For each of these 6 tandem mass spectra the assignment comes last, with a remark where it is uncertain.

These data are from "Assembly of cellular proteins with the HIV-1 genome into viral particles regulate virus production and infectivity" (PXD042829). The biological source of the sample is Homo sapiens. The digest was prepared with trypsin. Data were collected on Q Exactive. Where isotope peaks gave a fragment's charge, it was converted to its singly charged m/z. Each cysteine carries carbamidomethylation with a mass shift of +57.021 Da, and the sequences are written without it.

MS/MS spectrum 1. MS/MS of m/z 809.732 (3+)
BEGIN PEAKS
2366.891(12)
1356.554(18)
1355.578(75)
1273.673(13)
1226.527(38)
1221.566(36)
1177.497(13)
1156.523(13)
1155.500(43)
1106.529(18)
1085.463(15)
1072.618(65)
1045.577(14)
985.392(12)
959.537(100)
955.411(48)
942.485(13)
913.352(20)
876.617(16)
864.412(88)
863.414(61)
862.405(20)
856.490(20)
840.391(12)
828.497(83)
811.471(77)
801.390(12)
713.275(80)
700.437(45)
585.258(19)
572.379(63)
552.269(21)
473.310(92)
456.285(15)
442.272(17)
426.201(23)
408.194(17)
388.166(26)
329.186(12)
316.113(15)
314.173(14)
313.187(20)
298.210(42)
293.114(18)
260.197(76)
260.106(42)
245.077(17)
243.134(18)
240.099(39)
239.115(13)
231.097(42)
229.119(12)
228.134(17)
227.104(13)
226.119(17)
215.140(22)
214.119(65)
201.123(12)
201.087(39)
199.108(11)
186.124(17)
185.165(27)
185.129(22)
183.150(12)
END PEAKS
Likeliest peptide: KNPGVGN[+0.9840]GDDEAAELMQQVNVLK (prob. 0.65); or KN[+0.9840]PGVGNGDDEAAELMQQVNVLK (prob. 0.35)
Labelled peaks (top candidate): 260.20 y2, 473.31 y4, 572.38 y5, 700.44 y6, 828.50 y7, 959.54 y8, 1072.62 y9, 840.39 b9, 955.41 b10, 1155.50 b12, 1226.53 b13, 1355.58 b14, 456.29 y4-NH3, 811.47 y7-NH3, 226.12 b2-NH3, 186.12 int(VN-CO), 201.09 int(EA), 214.12 int(VN), 215.14 int(EL-CO), 228.13 int(QV), 243.13 int(EL), 245.08 int(DE), 260.11 int(MQ), 313.19 int(VNV), 314.17 int(AEL), 316.11 int(DEA), 388.17 int(MQQ), 426.20 int(PGVGN[+0.9840])

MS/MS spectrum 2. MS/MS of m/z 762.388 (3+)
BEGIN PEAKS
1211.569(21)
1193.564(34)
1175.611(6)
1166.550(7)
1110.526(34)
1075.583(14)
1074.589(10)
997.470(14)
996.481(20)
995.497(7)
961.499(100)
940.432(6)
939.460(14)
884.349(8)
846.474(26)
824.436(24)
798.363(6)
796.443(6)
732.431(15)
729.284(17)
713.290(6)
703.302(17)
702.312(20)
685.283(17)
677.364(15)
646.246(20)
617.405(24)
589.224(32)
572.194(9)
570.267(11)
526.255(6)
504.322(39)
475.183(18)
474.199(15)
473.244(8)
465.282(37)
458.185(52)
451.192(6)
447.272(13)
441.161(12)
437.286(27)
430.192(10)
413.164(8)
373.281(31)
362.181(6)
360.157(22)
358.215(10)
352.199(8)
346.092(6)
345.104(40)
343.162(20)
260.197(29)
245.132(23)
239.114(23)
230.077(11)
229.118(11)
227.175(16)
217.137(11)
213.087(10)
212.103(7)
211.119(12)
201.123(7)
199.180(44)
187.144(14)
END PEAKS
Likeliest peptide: unidentified

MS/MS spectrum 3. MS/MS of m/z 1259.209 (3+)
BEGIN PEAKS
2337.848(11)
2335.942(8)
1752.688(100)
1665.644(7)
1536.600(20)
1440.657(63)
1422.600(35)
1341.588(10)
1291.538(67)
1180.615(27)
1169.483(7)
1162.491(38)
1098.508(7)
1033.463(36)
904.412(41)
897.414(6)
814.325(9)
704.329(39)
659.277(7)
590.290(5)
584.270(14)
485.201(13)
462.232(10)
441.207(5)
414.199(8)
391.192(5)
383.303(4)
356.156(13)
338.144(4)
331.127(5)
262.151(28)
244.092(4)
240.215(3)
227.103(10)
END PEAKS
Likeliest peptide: AKQEPEVN[+0.9840]GGSGDAVPSGNEVSENMEEEAENQAESR (prob. 0.90)
Calculated monoisotopic mass: 3774.6035 Da
Labelled peaks: 262.15 y2, 391.19 y3, 462.23 y4, 590.29 y5, 704.33 y6, 904.41 y8, 1033.46 y9, 1162.49 y10, 1291.54 y11, 1422.60 y12, 1536.60 y13, 1665.64 y14, 1752.69 y15, 2335.94 y21, 897.41 b8, 1098.51 b11, 1341.59 b14, 1440.66 b15, 227.10 int(EP), 244.09 int(NE), 331.13 int(SEN), 356.16 int(PSGN), 485.20 int(PSGNE), 584.27 int(PSGNEV)

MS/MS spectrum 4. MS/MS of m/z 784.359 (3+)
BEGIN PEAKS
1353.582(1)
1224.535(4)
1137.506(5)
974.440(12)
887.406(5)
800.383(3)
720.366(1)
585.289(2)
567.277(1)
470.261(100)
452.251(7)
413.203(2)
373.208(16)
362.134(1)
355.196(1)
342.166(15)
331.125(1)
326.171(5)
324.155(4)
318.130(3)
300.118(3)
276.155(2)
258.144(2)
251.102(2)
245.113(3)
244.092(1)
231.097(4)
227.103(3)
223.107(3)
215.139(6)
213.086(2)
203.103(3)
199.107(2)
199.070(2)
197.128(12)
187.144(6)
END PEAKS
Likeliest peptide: TTEEQVQASTPCPRTEMASAR with an M+1 precursor (prob. 0.15); or TTEEQ[+0.9840]VQASTPCPRTEMASAR (prob. 0.05); or TTEEQVQ[+0.9840]ASTPCPRTEMASAR (prob. 0.05); or something else (prob. 0.75)
Labelled peaks (top candidate): 203.10 b2, 887.41 b8, 974.44 b9

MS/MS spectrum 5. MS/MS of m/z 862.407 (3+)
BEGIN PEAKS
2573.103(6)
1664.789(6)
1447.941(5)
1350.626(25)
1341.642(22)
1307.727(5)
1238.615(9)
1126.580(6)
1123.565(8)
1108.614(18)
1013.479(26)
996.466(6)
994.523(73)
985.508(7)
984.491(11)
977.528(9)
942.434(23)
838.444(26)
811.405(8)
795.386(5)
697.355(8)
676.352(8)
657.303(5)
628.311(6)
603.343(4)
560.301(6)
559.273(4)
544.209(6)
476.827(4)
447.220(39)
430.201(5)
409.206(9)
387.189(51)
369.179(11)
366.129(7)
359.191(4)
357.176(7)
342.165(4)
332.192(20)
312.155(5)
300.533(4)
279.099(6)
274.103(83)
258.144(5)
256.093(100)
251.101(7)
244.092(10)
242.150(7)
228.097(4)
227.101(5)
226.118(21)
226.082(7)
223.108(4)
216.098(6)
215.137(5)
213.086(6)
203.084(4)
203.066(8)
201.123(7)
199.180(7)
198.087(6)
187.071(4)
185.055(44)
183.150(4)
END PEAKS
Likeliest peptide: DSALIQMADGNQSQLAMNHLN[+0.9840]GQK (prob. 0.99)
Calculated monoisotopic mass: 2584.2010 Da
Labelled peaks: 332.19 y3, 447.22 y4, 560.30 y5, 697.36 y6, 811.41 y7, 942.43 y8, 1013.48 y9, 1126.58 y10, 1341.64 y12, 203.07 b2, 274.10 b3, 387.19 b4, 258.14 y2-NH3, 430.20 y4-NH3, 996.47 y9-NH3, 185.06 b2-H2O, 256.09 b3-H2O, 369.18 b4-H2O, 359.19 a4, 187.07 int(AD), 198.09 int(QS-H2O), 203.08 int(MA), 216.10 int(QS), 242.15 int(IQ), 244.09 int(ADG)

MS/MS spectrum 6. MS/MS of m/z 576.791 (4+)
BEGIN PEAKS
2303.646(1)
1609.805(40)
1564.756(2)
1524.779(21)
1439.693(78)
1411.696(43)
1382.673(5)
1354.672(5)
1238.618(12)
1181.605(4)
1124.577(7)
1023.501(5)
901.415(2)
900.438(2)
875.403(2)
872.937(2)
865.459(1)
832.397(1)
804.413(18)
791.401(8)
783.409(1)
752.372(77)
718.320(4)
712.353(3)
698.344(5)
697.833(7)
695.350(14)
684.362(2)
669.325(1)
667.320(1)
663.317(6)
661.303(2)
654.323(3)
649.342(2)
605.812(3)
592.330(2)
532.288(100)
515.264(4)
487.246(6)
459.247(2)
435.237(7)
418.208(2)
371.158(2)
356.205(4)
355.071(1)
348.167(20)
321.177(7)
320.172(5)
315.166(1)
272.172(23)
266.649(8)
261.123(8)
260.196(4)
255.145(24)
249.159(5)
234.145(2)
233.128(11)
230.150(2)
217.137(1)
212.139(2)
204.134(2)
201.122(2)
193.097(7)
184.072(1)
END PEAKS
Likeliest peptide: unknown